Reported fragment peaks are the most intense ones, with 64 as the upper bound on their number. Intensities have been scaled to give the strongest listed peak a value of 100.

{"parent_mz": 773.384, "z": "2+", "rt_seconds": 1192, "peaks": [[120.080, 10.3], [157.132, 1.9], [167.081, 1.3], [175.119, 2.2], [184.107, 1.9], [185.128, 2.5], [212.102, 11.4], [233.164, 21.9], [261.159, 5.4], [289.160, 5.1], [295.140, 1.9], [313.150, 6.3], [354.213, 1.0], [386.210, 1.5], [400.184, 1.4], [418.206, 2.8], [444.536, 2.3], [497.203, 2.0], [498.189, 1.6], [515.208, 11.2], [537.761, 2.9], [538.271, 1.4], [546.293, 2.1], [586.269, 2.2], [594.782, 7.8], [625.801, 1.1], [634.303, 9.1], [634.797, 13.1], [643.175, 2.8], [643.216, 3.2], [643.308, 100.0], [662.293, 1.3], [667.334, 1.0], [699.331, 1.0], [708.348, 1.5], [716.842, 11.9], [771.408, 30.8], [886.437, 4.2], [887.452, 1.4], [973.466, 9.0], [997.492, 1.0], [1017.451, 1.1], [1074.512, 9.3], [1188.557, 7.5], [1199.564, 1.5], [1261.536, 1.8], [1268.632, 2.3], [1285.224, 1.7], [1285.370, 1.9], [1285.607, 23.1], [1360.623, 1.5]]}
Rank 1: LFPNTSDPQKENR
Estimated confidence: 99%
Modifications: none
Monoisotopic mass: 1544.7583 Da
Observed mass: 1544.753 Da
Order not shown by the fragments: P8-Q9
Ions assigned:
y1: 175.119
y2: 289.160
y3: 418.206
y4: 546.293
y6: 771.408
y6++: 386.210
y7: 886.437
y8: 973.466
y9: 1074.512
y9++: 537.761
y10: 1188.557
y10++: 594.782
y11: 1285.607
y11++: 643.308
y12++: 716.842
b2: 261.159
y10-NH3++: 586.269
y11-H2O++: 634.303
y11-NH3++: 634.797
a2: 233.164
internal PN-CO: 184.107
internal PN: 212.102
internal PNT-H2O: 295.140
internal PNT: 313.150
internal PQK: 354.213
internal PNTS: 400.184
internal PNTSD: 515.208
imm. F: 120.080

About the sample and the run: Sample: Homo sapiens. Protein cleavage by trypsin. Which fragmentation method? HCD.